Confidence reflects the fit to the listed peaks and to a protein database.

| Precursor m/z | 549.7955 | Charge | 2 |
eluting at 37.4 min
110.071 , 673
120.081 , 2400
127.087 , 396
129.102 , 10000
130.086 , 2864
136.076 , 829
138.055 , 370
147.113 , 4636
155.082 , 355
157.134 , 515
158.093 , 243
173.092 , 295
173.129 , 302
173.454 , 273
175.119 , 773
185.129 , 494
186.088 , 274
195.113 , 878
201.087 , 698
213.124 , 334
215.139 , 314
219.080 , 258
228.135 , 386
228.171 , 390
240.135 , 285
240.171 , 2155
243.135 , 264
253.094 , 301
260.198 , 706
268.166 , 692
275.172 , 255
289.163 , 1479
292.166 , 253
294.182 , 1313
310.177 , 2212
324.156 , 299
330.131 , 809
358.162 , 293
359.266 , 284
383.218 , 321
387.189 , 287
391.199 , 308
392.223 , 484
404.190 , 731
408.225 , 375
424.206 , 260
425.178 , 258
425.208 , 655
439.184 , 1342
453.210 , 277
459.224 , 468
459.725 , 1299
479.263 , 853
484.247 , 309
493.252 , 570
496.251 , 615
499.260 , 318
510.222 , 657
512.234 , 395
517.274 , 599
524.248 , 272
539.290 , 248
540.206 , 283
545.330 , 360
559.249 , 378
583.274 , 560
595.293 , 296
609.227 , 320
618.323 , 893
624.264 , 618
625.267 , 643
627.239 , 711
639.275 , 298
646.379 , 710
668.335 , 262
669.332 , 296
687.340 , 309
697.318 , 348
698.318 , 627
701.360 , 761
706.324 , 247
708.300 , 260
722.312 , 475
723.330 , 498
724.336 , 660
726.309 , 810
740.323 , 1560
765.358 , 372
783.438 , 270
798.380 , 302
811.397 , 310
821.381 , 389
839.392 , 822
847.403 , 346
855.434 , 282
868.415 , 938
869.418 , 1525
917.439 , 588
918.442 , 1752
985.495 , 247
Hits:
  ISDHTADVIK (0.99)
Modified residues: none | Calculated mass: 1097.5717 Da | Error: +4.3 ppm | Bond coverage: 7 of 9 | Source protein: Cof-like hydrolase (HMPREF0397_0693, D5RBV8) | Protein positions: 21-30 | Protein's organism: Fusobacterium nucleatum | Precursor neutral mass: 1097.576 Da | Stretches of unproven order: S2-D3, A6-D7
Ions assigned: 147.11 [y(1)]; 260.20 [y(2)]; 359.27 [y(3)]; 545.33 [y(5)]; 646.38 [y(6)]; 783.44 [y(7)]; 392.22 [y(7)^2+]; 985.50 [y(9)]; 493.25 [y(9)^2+]; 453.21 [b(4)]; 740.32 [b(7)]; 839.39 [b(8)]; 129.10 [y(1)-H2O]; 130.09 [y(1)-NH3]; 383.22 [y(7)-H2O^2+]; 484.25 [y(9)-H2O^2+]; 722.31 [b(7)-H2O]; 821.38 [b(8)-H2O]; 173.13 [a(2)]; 811.40 [a(8)]; 387.19 [int TADV]; 425.18 [int DHTA]; 110.07 [H immonium]
Apparently also in the isolation window: IAM[Oxidation]M[Oxidation]TLDGGR, 2+, precursor 548.76. Ions: 175.12 [y(1)]; 185.13 [b(2)]; 289.16 [y(3)]; 404.19 [y(4)]; 517.27 [y(5)]; 618.32 [y(6)]; 765.36 [y(7)]

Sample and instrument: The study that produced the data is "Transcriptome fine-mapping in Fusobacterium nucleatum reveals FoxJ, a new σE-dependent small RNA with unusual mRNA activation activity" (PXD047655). The sample is from Fusobacterium nucleatum subsp. nucleatum ATCC 23726. Sample conditions: strain: ATCC 23726; material: cells; genome: NZ_CP028109.1. Digested with trypsin. Spectra were recorded on Orbitrap Fusion using HCD fragmentation.